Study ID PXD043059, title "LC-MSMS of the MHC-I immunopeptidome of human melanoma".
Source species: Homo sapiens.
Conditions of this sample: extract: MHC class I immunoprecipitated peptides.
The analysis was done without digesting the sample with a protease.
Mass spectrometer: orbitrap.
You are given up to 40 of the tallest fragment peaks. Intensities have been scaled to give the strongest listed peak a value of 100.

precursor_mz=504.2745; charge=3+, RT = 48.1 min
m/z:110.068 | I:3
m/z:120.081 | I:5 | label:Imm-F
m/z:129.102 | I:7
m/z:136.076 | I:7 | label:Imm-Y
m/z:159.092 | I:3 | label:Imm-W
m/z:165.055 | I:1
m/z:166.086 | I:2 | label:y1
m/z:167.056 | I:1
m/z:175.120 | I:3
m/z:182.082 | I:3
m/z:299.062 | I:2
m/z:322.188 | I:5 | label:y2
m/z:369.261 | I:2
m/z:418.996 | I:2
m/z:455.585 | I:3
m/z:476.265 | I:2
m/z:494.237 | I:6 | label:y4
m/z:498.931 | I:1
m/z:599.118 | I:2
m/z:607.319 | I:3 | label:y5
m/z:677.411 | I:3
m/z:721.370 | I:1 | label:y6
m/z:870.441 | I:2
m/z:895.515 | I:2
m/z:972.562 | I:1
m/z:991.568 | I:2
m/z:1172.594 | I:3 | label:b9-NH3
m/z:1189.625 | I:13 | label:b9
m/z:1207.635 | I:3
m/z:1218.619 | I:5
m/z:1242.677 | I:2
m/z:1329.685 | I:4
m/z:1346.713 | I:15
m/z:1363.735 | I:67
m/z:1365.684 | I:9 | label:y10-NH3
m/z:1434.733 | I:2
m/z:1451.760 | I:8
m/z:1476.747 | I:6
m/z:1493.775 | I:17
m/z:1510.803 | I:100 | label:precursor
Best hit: KYRRWNIGDRF (99%)
Elemental formula: C69H103N23O16
Theoretical neutral mass: 1509.7953 Da
Share of listed intensity explained: 48%
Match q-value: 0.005
From protein: PH-interacting protein (PHIP, Q8WWQ0)
Protein positions: 1062-1072
Taxon: Homo sapiens
Observed mass: 1509.802 Da
Residues whose order the peaks leave open: K1-W5, G8-D9